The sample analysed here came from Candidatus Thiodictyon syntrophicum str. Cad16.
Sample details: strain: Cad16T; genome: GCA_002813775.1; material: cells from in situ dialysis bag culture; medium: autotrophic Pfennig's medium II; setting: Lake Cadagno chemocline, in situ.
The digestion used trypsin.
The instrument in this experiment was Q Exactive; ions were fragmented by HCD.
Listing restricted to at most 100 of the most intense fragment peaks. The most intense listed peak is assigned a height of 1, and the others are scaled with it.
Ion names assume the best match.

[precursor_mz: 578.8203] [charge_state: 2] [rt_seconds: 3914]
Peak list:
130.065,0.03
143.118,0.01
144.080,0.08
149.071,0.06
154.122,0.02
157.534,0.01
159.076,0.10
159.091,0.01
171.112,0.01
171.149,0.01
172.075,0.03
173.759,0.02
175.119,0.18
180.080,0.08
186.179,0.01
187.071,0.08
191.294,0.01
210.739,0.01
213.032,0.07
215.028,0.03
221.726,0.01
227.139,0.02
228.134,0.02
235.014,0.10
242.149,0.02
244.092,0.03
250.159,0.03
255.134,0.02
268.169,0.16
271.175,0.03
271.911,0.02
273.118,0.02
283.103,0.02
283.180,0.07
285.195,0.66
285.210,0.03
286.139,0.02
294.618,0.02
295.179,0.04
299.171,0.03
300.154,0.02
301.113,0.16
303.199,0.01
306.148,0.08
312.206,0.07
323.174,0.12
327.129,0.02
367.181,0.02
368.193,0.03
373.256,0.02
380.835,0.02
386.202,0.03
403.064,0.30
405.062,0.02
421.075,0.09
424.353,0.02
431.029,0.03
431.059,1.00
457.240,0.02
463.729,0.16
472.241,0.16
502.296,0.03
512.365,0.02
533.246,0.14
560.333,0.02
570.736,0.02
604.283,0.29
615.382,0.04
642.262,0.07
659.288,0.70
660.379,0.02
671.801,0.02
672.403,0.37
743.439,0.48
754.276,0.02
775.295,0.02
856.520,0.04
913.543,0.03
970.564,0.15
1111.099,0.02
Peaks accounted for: 175.119 is y1 +R, 373.256 is y3 +VV, 502.296 is y4 +E, 615.382 is y5 +L, 672.403 is y6 +G, 743.439 is y7 +A, 856.520 is y8 +L, 913.543 is y9 +G, 970.564 is y10 +G, 187.071 is b2 +DA, 244.092 is b3 +G, 301.113 is b4 +G, 283.103 is b4-H2O, 159.076 is a2, 273.118 is a4, 228.134 is internal-GGL, 242.149 is internal-GLA, 299.171 is internal-AGGL, 300.154 is internal-GLE
Shortlist: {"DAGGLAGLEVVR": "99%"}
Chemical formula: C49H85N15O17 | Calculated monoisotopic mass: 1155.6248 Da | Precursor mass error: +1.1 ppm | Bonds covered: 9 of 11 | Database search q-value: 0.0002 | Organism: Candidatus Thiodictyon | Order not fixed by the main ion series: D1-A2